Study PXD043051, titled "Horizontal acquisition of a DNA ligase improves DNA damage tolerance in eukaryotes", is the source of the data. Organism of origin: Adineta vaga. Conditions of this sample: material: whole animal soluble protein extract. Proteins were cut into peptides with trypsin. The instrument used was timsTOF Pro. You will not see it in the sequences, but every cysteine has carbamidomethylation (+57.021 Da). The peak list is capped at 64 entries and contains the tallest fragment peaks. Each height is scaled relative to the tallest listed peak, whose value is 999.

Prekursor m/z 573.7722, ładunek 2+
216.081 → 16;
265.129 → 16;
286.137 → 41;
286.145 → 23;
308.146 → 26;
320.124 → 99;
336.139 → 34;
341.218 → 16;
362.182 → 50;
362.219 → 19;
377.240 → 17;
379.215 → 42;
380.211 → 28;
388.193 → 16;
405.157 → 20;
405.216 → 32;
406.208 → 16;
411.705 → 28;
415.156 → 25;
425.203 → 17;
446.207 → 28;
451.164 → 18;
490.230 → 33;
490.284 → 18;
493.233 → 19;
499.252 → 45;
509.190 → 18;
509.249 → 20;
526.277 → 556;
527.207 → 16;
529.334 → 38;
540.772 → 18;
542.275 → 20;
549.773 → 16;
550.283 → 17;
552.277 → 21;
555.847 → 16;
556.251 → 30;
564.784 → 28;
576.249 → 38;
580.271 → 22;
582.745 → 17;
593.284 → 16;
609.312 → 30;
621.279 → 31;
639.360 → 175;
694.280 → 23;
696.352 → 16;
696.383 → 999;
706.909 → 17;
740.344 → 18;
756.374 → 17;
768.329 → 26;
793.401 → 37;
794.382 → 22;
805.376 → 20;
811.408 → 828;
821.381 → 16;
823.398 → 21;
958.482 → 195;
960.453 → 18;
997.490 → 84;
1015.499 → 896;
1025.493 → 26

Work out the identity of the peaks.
{"526.277": "y4", "639.360": "y5 +L", "696.383": "y6 +G", "811.408": "y7 +D", "406.208": "y7++", "958.482": "y8 +F", "1015.499": "y9 +G", "336.139": "b3 +MGF", "451.164": "b4 +D", "362.182": "y3-NH3", "509.249": "y4-NH3", "793.401": "y7-H2O", "794.382": "y7-NH3", "997.490": "y9-H2O", "499.252": "y9-H2O++", "308.146": "a3", "286.137": "int DGL", "320.124": "int GFD"}

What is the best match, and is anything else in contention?
MGFDGLFFGR [99%]

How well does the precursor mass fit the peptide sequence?
Referenced to the computed m/z of 573.7737, the error is -2.6 ppm.

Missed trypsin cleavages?
Zero missed sites.

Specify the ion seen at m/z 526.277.
m/z 526.277 is y4: the last 4 residues (FFGR), charge 1+.